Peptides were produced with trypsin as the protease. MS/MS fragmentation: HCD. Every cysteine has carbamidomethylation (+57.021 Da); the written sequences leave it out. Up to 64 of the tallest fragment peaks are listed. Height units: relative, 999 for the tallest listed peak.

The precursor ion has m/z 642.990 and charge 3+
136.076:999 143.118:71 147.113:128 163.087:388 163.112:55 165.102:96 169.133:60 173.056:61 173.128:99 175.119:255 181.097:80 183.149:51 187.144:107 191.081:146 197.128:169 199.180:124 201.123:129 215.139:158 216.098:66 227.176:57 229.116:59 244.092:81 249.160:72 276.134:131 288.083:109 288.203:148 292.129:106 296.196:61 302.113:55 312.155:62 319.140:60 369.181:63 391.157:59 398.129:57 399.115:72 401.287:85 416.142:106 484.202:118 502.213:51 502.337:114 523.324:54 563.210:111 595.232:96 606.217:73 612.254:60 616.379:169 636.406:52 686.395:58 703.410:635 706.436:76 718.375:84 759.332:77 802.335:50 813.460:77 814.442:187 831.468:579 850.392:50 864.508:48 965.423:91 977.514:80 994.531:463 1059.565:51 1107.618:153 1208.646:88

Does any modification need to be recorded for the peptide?
Yes. Modification(s): carbamylation on the N-terminus.

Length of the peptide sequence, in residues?
A total of 16 residues.

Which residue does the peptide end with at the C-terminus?
Arginine (R)

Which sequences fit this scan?
[+43.0058]-FQDGDLTLYQSNTILR
Confidence: almost certain
Not ruled out: none close

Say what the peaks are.
136.076 Imm-Y
163.087 a1
173.056 DG internal
175.119 y1
187.144 LT-28 internal
191.081 b1
197.128 LT-18 internal
199.180 IL-28 internal
201.123 DL-28 internal
215.139 LT internal
216.098 QS internal
227.176 IL internal
229.116 DL internal
244.092 QD internal
288.083 DGD internal
288.203 y2
292.129 YQ internal
302.113 b2-17
319.140 b2
401.287 y3
416.142 QDGD internal
502.337 y4
606.217 b5
616.379 y5
703.410 y6
802.335 b7-18
813.460 y7-18
814.442 y7-17
831.468 y7
977.514 y8-17
994.531 y8
1107.618 y9